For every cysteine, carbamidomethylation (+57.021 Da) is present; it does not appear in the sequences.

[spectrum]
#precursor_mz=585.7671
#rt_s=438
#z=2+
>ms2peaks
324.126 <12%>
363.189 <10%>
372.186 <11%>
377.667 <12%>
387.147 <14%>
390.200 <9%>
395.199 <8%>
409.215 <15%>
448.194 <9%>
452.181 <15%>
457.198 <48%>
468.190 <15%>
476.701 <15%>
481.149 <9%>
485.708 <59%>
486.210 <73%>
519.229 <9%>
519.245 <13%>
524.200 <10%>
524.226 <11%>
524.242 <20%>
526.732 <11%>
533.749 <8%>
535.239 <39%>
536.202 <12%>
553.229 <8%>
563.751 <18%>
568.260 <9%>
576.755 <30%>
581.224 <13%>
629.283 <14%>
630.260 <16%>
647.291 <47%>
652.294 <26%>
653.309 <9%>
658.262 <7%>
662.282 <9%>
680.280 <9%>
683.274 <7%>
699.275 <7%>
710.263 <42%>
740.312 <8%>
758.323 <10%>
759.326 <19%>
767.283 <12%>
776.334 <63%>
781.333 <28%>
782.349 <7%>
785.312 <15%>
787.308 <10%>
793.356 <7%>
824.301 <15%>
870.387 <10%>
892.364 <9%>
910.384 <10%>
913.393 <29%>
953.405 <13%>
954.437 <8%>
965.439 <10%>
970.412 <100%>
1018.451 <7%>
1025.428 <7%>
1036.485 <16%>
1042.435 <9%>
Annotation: y4 (390.200); y5 (519.245); y6 (647.291); y7 (776.334); y8 (913.393); y8(2+) (457.198); y9 (970.412); y9(2+) (485.708); y10(2+) (535.239); b4 (395.199); b5 (524.242); b6 (652.294); b7 (781.333); b8 (910.384); y4-H2O (372.186); y6-H2O (629.283); y6-NH3 (630.260); y7-H2O (758.323); y8-H2O(2+) (448.194); y9-H2O(2+) (476.701); y10-NH3(2+) (526.732); b8-H2O (892.364); p-H2O(2+) (576.755); GHE internal (324.126); EQE internal (387.147); GHEQ internal (452.181); y9(2+)+i (486.210)
Peptide matches:
1) TVGHEQEEGGK, probability 99%
Modified residues: none; Molecular formula: C47H75N15O20; Monoisotopic mass: 1169.5313 Da; Precursor error: -9.9 ppm; Intensity explained: 64%; Bonds covered: 8 of 10; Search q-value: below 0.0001; Observed mass: 1169.520 Da

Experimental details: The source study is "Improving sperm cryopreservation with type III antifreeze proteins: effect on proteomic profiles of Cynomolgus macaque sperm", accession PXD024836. Experimental condition: organism: Macaca fascicularis; material: sperm. Proteins were subjected to digestion with trypsin. Tandem mass spectra were obtained on timsTOF Pro.